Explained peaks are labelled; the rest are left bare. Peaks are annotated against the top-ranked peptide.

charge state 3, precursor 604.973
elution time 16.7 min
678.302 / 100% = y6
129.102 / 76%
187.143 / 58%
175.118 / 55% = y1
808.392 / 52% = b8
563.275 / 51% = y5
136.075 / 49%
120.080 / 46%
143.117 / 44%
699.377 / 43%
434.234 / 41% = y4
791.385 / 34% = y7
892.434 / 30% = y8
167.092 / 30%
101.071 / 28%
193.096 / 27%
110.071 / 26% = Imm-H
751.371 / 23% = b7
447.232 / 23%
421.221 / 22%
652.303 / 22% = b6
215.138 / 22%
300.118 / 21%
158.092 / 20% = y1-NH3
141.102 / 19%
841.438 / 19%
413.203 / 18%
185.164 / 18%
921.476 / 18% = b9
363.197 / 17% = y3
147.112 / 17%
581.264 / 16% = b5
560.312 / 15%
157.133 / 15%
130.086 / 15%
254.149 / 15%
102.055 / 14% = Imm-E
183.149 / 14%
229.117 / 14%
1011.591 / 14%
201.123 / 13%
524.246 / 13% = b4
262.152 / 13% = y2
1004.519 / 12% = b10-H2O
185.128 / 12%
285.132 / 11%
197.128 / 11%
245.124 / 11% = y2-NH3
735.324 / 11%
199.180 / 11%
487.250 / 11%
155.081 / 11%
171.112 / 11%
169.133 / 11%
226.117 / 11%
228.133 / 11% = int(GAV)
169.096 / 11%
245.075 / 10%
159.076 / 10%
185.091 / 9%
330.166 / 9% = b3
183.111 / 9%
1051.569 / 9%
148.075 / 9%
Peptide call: TDIH(cam)GAVGITLDEATSR (tentative, 55%) or (cam)-TDIHGAVGITLDEATSR (speculative, 30%)
The doubt is over which residue is modified.
Observed mass: 1811.897 Da

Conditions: The proteins underwent trypsin digestion. MS instrument: Q Exactive HF | fragmentation: HCD.